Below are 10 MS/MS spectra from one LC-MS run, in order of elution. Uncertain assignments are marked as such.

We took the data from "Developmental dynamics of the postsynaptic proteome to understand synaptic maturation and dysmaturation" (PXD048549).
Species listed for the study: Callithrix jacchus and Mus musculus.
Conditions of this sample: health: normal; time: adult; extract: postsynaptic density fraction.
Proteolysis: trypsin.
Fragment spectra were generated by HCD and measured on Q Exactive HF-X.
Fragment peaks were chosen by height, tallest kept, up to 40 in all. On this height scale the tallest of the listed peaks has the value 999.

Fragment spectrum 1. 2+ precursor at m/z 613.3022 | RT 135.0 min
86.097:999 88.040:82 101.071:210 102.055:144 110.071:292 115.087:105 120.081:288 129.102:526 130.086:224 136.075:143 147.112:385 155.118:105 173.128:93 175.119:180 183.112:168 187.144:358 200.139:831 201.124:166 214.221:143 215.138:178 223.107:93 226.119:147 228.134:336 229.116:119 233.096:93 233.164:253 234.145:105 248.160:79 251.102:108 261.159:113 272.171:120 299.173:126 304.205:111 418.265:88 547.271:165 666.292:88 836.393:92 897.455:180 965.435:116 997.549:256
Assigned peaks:
- 86.097: immonium L/I
- 88.040: immonium D
- 102.055: immonium E
- 120.081: immonium F
- 129.102: y1-H2O
- 130.086: y1-NH3
- 147.112: y1
- 233.164: a2
- 234.145: y2
- 261.159: b2
- 666.292: y6
- 836.393: y8
- 965.435: y9
Top hit: IFEAVSTEDSK
Conf.: 99%

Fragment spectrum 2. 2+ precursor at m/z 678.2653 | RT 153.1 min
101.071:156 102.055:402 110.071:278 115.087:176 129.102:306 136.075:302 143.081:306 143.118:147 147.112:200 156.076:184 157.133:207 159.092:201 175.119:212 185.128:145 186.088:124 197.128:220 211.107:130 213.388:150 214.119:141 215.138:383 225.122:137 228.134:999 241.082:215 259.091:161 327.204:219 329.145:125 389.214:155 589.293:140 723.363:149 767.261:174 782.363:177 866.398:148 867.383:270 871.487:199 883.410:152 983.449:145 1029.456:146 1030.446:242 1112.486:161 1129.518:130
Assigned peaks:
- 110.071: immonium H
- 115.087: a2
- 136.075: immonium Y
- 143.081: b2
- 156.076: y1
- 214.119: b3
- 329.145: b4
- 767.261: y6
Top hit: AAADLM(+15.99)TYC(+58.01)DAH
Conf.: 70%
Could also be: another sequence or form (30%)

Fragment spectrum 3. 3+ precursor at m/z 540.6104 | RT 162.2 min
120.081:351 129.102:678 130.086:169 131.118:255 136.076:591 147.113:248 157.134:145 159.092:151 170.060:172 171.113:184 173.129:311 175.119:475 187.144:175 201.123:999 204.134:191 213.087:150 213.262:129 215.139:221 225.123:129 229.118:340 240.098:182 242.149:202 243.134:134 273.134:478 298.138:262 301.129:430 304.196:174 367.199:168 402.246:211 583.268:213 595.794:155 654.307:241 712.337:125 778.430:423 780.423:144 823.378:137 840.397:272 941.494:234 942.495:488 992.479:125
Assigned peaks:
- 129.102: y1-H2O
- 130.086: y1-NH3
- 147.113: y1
- 201.123: a2
- 229.118: b2
- 298.138: b3-H2O
- 595.794: y11(2+)
- 992.479: y9
Top hit: DLSIPTDASSEKVEK at M+1
Conf.: 80%
Could also be: another sequence or form (20%)

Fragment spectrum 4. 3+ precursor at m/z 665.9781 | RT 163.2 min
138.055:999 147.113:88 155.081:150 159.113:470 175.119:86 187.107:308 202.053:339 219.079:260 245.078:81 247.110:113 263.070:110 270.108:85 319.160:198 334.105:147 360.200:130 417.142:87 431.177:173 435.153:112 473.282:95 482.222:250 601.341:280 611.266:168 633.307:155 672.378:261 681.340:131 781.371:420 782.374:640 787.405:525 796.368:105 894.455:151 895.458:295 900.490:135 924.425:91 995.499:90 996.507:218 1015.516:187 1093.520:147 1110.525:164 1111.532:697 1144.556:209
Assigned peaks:
- 175.119: y1
- 247.110: a2
- 681.340: y7
- 796.368: y8
- 924.425: y9
Top hit: LC(+58.01)GVGVEGEAVQN(+0.98)GPAGHSR
Conf.: 60%
Could also be: another sequence or form (40%)

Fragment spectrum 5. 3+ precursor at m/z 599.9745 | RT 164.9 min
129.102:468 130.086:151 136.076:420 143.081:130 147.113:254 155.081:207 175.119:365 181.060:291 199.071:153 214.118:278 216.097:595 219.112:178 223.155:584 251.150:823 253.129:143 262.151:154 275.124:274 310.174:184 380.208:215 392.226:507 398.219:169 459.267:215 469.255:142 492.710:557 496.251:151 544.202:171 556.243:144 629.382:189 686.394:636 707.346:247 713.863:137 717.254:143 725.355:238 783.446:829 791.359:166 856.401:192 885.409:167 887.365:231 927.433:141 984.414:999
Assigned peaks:
- 175.119: y1
- 392.226: y8(2+)
- 459.267: y4
- 686.394: y7
- 707.346: b7-H2O
- 725.355: b7
- 783.446: y8
- 856.401: b8
- 927.433: b9
Top hit: SNIHSSVMASPGGLNAVR at M+1
Conf.: 90%

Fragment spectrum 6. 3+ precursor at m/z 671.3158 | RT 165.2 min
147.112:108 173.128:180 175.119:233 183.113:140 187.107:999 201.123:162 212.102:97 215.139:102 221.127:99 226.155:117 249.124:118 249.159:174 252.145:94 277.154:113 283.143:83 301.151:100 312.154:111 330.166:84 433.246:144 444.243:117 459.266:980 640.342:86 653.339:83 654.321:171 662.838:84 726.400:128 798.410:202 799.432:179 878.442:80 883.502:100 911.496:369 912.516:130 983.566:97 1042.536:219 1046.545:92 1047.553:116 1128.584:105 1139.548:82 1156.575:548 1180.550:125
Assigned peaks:
- 147.112: y1
- 173.128: a2
- 183.113: b2-H2O
- 201.123: b2
- 312.154: b3-H2O
- 330.166: b3
- 878.442: y8
Top hit: VTELEC(+58.01)VSSQAN(+0.98)AVHTHK
Conf.: 70%
Could also be: another sequence or form (30%)

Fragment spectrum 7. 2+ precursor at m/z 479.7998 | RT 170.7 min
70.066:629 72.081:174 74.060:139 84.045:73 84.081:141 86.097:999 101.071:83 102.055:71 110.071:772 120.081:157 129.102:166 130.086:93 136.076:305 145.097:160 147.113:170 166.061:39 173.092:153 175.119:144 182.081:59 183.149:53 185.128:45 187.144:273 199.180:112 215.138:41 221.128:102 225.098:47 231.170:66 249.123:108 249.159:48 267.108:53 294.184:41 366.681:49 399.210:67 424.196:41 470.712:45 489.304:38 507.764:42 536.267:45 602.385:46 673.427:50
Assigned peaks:
- 74.060: a1
- 84.081: immonium K-NH3
- 86.097: immonium L/I
- 129.102: y1-H2O
- 130.086: y1-NH3
- 145.097: a2
- 147.113: y1
- 173.092: b2
- 489.304: y5
- 602.385: y6
- 673.427: y7
Top hit: TALAIAGTLK
Conf.: 90%

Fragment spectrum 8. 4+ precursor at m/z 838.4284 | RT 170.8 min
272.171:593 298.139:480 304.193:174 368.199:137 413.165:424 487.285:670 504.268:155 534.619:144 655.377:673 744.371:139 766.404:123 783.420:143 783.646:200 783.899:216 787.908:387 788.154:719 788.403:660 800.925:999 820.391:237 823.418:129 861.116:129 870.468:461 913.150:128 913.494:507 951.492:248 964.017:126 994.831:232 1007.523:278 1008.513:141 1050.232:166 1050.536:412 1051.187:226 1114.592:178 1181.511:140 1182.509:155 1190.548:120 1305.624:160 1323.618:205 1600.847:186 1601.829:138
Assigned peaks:
- 298.139: int(PAE)
- 413.165: int(PAEN(+0.98))
- 487.285: y5
- 504.268: y10(2+)
- 655.377: y7
- 744.371: b22(3+)
- 766.404: y8-NH3
- 787.908: y31(4+)
- 788.154: y31(4+) 13C
- 788.403: y31(4+) 13C2
- 800.925: y16(2+)
- 870.468: y9
- 913.494: y18(2+)
- 964.017: y19(2+)
- 1007.523: y10
- 1114.592: y22(2+)
- 1600.847: y16
Top hit: TTPAEN(+0.98)GVNHTTSLTPKPPSQALHSQPAPGSVK
Conf.: 65%
Could also be: TTPAENGVN(+0.98)HTTSLTPKPPSQALHSQPAPGSVK (10%); another sequence or form (25%)
The site of the modification is ambiguous.

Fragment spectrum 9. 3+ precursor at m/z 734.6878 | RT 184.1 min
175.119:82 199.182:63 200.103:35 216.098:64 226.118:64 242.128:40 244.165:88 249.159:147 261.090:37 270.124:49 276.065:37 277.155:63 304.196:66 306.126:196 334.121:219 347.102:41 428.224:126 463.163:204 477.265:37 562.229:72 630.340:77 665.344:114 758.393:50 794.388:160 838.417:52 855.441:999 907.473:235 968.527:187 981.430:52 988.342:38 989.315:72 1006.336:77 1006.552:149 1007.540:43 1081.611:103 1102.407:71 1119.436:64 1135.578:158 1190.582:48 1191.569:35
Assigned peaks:
- 175.119: y1
- 216.098: b2
- 226.118: int(PQ)
- 428.224: y7(2+)
- 758.393: y6
- 838.417: y7-NH3
- 855.441: y7
- 968.527: y8
- 988.342: b9-H2O
- 989.315: b9-NH3
- 1081.611: y9
- 1102.407: b10-NH3
- 1119.436: b10
Top hit: NTNDANSC(+58.01)QIIIPQNQVNR at M+2
Conf.: 90%

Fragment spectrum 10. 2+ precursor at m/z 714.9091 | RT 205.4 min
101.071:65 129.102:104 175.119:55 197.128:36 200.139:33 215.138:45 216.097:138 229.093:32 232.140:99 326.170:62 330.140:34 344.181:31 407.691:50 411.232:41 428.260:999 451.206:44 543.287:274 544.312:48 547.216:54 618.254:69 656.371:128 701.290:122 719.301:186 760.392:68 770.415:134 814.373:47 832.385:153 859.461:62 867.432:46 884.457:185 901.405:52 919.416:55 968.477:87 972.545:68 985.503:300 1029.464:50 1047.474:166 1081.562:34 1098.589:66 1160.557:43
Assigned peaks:
- 101.071: immonium Q
- 175.119: y1
- 326.170: b3-H2O
- 344.181: b3
- 760.392: y7
- 859.461: y8
- 972.545: y9
Top hit: ETLILVTN(+0.98)GLQAR
Conf.: 85%
Could also be: another sequence or form (15%)